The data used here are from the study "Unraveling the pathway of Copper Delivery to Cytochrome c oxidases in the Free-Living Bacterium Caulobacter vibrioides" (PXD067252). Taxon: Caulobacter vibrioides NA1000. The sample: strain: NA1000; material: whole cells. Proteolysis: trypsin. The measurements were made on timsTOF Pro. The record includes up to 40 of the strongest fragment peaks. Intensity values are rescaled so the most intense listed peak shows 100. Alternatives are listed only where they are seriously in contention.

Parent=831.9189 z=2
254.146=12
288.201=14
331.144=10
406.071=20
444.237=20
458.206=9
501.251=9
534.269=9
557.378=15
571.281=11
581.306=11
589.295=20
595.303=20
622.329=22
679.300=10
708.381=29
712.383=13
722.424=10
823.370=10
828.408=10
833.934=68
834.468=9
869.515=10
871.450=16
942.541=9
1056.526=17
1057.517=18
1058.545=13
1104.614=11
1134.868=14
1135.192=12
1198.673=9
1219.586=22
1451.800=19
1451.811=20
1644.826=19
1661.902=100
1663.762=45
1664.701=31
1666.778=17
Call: LASATYGGAYLWYAR
Confidence: 90%
Precursor mass error: +1.8 ppm
Share of listed intensity explained: 22%
Cleavages seen: 5 of 14
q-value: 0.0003
From protein: Vegetatible incompatibility protein HET-E-1 (CCNA_00326, A0A0H3C517)
Position in protein: 147-161
Protein's organism: Caulobacter vibrioides
Residues whose order the peaks leave open: L1-T5, G7-A9, W12-R15
Fragment annotation: 254.15 [b3-H2O]; 444.24 [b5]; 534.27 [AYLW internal]; 589.30 [b6-H2O]; 595.30 [y4]; 708.38 [y5]; 871.45 [y6]; 1056.53 [y9]; 1219.59 [y10]